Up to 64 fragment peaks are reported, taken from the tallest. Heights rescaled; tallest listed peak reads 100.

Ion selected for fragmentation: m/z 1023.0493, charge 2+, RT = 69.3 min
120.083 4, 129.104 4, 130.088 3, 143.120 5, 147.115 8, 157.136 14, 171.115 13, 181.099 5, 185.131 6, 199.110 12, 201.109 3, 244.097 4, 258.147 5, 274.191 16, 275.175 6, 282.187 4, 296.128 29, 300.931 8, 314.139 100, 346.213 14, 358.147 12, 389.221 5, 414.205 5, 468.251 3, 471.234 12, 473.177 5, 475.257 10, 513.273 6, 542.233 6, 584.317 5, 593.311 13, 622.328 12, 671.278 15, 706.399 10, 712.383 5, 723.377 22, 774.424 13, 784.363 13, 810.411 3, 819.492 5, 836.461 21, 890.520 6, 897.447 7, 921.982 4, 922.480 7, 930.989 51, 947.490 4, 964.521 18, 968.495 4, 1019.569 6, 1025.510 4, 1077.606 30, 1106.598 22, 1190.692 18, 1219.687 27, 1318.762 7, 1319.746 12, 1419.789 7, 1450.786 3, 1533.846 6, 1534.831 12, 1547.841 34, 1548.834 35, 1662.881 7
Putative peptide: ALPTDPMEILQLTFEAQK
ID confidence: 0.99
Chemical formula: C92H149N21O29S; Theoretical neutral mass: 2044.0551 Da; Error: +14.2 ppm; Bond coverage: 16 of 17; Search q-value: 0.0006; Taxon: Carnobacterium divergens; Neutral mass: 2044.084 Da; Cleavage: one end was not made by the enzyme
Peaks accounted for: [(147.115, "y1"), (275.175, "y2"), (346.213, "y3"), (475.257, "y4"), (622.328, "y5"), (723.377, "y6"), (836.461, "y7"), (964.521, "y8"), (1077.606, "y9"), (1190.692, "y10"), (1319.746, "y11"), (1450.786, "y12"), (1547.841, "y13"), (774.424, "y13++"), (1662.881, "y14"), (930.989, "y16++"), (185.131, "b2"), (282.187, "b3"), (968.495, "b9"), (129.104, "y1-H2O"), (130.088, "y1-NH3"), (258.147, "y2-NH3"), (947.490, "y8-NH3"), (921.982, "y16-H2O++"), (922.480, "y16-NH3++"), (157.136, "a2"), (296.128, "internal PTD-H2O"), (314.139, "internal PTD"), (358.147, "internal PME"), (471.234, "internal PMEI"), (473.177, "internal DPME"), (542.233, "internal PTDPM"), (584.317, "internal PMEIL"), (671.278, "internal PTDPME"), (712.383, "internal PMEILQ"), (120.083, "Imm-F"), (1548.834, "y13 13C")]

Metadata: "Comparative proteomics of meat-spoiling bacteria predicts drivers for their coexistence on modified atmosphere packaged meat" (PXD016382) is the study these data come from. Sample conditions: material: bacterial cells; medium: meat simulation medium; time: exponential growth phase. Peptides were generated by digestion with trypsin. Measured on Q Exactive HF-X (HCD).